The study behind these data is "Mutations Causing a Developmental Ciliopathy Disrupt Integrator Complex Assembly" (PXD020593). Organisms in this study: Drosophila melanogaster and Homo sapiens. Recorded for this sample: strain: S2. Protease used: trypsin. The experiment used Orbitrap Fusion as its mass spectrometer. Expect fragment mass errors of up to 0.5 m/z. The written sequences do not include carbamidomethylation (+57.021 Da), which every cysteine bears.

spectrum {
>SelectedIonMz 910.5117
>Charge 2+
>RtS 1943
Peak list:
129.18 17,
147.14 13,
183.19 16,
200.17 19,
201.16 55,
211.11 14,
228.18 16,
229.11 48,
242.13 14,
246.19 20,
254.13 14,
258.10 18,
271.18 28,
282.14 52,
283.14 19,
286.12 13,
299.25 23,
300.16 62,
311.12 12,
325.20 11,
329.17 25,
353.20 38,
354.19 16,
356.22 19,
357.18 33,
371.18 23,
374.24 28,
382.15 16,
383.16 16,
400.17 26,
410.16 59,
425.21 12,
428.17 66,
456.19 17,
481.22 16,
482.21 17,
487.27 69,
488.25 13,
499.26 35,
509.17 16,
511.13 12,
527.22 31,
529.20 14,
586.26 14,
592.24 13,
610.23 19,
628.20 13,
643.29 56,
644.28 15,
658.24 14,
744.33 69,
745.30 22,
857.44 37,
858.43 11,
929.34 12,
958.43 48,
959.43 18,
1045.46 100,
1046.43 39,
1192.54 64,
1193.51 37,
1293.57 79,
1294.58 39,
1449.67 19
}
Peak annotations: 147.14 is y1 +K; 246.19 is y2 +V; 374.24 is y3 +Q; 487.27 is y4 +L; 586.26 is y5 +V; 643.29 is y6 +G; 744.33 is y7 +T; 857.44 is y8 +L; 958.43 is y9 +T; 1045.46 is y10 +S; 1192.54 is y11 +F; 1293.57 is y12 +T; 1449.67 is y14 +GV; 229.11 is b2 +EV; 300.16 is b3 +A; 371.18 is b4 +A; 428.17 is b5 +G; 527.22 is b6 +V; 628.20 is b7 +T; 228.18 is y2-H2O; 356.22 is y3-H2O; 211.11 is b2-H2O; 282.14 is b3-H2O; 353.20 is b4-H2O; 410.16 is b5-H2O; 509.17 is b6-H2O; 610.23 is b7-H2O; 201.16 is a2; 400.17 is a5; 499.26 is a6; 488.25 is y4 iso1; 644.28 is y6 iso1; 745.30 is y7 iso1; 858.43 is y8 iso1; 959.43 is y9 iso1; 1046.43 is y10 iso1; 1193.51 is y11 iso1; 1294.58 is y12 iso1
Assignment: EVAAGVTFSTLTGVLQVK - secure, 99%
Monoisotopic mass: 1819.0091 Da; Precursor error: -0.1 ppm; Share of listed intensity explained: 76%; Cleavages seen: 16 of 17; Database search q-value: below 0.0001; From protein: Integrator complex subunit 9 (IntS9, Q95TS5); Residues: 528-545; Precursor neutral mass: 1819.009 Da; Residues the ladder does not order: E1-V2